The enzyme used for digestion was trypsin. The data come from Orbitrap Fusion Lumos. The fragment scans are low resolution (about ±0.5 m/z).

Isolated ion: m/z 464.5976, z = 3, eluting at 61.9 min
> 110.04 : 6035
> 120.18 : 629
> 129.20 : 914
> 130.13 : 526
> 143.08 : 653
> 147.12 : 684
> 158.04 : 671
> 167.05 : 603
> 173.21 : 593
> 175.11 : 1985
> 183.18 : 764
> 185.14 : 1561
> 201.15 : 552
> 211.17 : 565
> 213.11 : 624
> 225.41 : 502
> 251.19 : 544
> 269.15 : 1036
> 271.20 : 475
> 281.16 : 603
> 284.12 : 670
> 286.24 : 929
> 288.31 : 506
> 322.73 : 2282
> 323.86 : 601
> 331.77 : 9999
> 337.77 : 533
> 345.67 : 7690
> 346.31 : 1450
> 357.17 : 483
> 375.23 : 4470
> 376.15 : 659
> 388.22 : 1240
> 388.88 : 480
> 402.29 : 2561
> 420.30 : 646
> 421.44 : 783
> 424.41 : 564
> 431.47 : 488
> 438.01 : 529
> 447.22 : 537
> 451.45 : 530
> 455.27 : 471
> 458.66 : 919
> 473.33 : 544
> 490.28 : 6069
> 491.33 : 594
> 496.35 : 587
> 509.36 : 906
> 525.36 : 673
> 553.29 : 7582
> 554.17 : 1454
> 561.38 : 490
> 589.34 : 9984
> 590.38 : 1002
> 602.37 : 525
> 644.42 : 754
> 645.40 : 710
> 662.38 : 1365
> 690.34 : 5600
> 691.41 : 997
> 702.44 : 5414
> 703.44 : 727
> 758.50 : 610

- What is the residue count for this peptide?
  Its length is 12 residues.

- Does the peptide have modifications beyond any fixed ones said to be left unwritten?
  No, nothing to report.

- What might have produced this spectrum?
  {"ERPIGHLVDSLR": "very strong, 99%"}

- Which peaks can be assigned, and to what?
  110.04 (imm. H); 175.11 (y1); 269.15 (b2-NH3); 271.20 (y2-NH3); 286.24 (b2); 288.31 (y2); 345.67 (b6++); 375.23 (y3); 376.15 (y3 M+1); 402.29 (b7++); 420.30 (y7++); 458.66 (precursor-H2O+++); 490.28 (y4); 491.33 (y4 M+1); 509.36 (b9++); 553.29 (b5); 554.17 (b5 M+1); 589.34 (y5); 590.38 (y5 M+1); 690.34 (b6); 691.41 (b6 M+1); 702.44 (y6); 703.44 (y6 M+1)

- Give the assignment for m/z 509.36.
  The identity of the m/z 509.36 peak is b9++: the first 9 residues (ERPIGHLVD), charge 2+.

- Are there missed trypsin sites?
  Zero missed sites.

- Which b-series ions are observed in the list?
  b2, b5, b6, b7 and b9.